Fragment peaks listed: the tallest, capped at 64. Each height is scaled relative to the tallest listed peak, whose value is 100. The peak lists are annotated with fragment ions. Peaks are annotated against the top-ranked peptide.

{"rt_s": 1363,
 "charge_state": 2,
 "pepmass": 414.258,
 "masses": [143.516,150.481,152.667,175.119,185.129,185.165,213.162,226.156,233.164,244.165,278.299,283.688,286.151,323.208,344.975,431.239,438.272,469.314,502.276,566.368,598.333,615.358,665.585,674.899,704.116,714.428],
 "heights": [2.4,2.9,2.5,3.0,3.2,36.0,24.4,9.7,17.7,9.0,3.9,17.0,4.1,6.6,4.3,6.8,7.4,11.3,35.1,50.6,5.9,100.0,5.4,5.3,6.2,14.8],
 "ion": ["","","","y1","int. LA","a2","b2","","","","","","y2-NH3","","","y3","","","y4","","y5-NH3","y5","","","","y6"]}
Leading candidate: LVLAQQR
Match probability: 99%
Mods: none | Monoisotopic mass: 826.5025 Da | Intensity explained: 59% | Bond coverage: 5 of 6 | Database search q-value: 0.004 | Order not fixed by the main ion series: none

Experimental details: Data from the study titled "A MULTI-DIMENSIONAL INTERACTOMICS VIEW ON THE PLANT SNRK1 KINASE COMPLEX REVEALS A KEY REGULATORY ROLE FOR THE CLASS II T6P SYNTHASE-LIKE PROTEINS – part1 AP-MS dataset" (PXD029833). The biological material was derived from Arabidopsis thaliana. The study maps the protein interaction landscape of the plant SnRK1 kinase complex in Arabidopsis. This part holds affinity purification–mass spectrometry runs of GSrhino-tagged SnRK1 subunits and interactors, expressed in cell cultures or seedlings, with some experiments using DSP cross-linking or digitonin. Cleavage enzyme: trypsin.